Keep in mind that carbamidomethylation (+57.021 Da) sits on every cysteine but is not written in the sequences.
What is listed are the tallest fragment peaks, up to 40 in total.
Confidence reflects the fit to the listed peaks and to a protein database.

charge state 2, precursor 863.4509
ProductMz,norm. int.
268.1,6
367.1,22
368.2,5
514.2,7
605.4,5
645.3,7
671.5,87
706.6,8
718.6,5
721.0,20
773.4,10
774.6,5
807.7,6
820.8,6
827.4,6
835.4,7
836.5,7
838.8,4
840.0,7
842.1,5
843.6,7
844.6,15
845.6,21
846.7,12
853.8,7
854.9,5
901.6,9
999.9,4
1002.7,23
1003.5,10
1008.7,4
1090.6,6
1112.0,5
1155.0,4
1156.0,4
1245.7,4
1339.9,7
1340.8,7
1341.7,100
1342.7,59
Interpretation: ALTVPELTQQMFDAR(+6) - secure
Modified residues: a heavy SILAC label on R15 | Elemental formula: C69[13C]6H122N20O24S | Precursor error: +0.6 ppm | Cleavages seen: 7 of 14 | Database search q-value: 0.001 | Protein match: Tubulin beta-6 chain (TUBB6, Q9BUF5) | Protein positions: 283-297 | Organism: Homo sapiens
Peaks accounted for:
514.2: y4
645.3: y5
773.4: y6
901.6: y7
1002.7: y8
1341.7: y11
671.5: y11(2+)
721.0: y12(2+)
268.1: b3-H2O
706.6: b7-H2O
367.1: y3 or b4-H2O
774.6: y6 iso1
1342.7: y11 iso1

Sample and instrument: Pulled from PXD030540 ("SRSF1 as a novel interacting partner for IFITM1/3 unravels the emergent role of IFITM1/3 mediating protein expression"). In terms of species, the sample is from Homo sapiens. The sample: strain: SiHa; material: cell lysate streptavidin pull-down eluate; time: 24 h after transfection; extract: streptavidin affinity purification; silac mix: SBP-IFITM1 pull-down vs SBP-empty vector pull-down. The digest was prepared with trypsin. MS/MS on LTQ Orbitrap Elite, fragmentation by CID. Fragment masses are of low resolution, good to about 0.5 m/z.